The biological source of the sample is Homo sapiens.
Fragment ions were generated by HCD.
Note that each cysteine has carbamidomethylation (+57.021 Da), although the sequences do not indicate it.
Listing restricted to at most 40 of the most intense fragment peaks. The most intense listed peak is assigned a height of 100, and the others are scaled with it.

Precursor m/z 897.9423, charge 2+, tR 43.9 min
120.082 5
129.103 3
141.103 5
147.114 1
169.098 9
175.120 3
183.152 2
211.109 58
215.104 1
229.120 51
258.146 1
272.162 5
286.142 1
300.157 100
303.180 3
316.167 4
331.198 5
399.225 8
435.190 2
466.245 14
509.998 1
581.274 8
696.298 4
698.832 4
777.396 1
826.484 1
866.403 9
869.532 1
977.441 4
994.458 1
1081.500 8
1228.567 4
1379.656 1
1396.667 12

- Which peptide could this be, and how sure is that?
  * [Acetyl]-SVAVPAFSQGLDDYGAR	firm, 99%

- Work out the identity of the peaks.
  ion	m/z
immonium F	120.082
internal-PA-28	141.103
internal-PA	169.098
y1	175.120
b2-18	211.109
b2	229.120
a3	272.162
internal-GLD	286.142
b3	300.157
y3	303.180
internal-PAF	316.167
b4	399.225
y4	466.245
y5	581.274
y6	696.298
y13^2	698.832
y8	866.403
y9-17	977.441
y9	994.458
y10	1081.500
y11	1228.567
y13	1396.667

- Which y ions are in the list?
  y1, y3, y4, y5, y6, y8, y9, y10, y11 and y13.

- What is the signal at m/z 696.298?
  m/z 696.298 is labelled y6, which refers to the last 6 residues (DDYGAR), charge 1+.